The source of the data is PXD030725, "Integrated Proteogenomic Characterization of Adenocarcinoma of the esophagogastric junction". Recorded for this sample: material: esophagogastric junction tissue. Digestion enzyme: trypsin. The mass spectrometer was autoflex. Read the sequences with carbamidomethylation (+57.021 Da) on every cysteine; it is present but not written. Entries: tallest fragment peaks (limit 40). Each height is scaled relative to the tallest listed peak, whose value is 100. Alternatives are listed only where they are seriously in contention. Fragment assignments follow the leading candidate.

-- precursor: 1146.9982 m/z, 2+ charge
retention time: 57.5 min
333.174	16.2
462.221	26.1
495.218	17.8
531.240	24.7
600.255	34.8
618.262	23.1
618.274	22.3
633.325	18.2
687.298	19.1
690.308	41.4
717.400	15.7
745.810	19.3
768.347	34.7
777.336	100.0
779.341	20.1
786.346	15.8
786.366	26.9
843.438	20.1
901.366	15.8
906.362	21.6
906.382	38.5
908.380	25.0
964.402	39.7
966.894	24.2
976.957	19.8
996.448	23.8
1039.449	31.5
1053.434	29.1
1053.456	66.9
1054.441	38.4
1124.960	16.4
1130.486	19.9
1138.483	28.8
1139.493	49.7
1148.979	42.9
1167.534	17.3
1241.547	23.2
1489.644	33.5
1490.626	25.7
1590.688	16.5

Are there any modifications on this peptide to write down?
No, none.

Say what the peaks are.
mz,ion
333.174,y3+ +GEK
462.221,y4+ +E
690.308,y6+ +NN
777.336,y7+ +S
906.382,y8+ +E
1053.456,y9+ +F
1489.644,y12+ +CYI
531.240,b5+
618.274,b6+ +S
964.402,b9+ +SVC
786.346,y13-NH3++
600.255,b6-H2O+
687.298,b7-H2O+
786.366,b8-H2O+
1138.483,precursor-NH3++

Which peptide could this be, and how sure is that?
SESNLSSVCYIFESNNEGEK
Est. probability: 0.99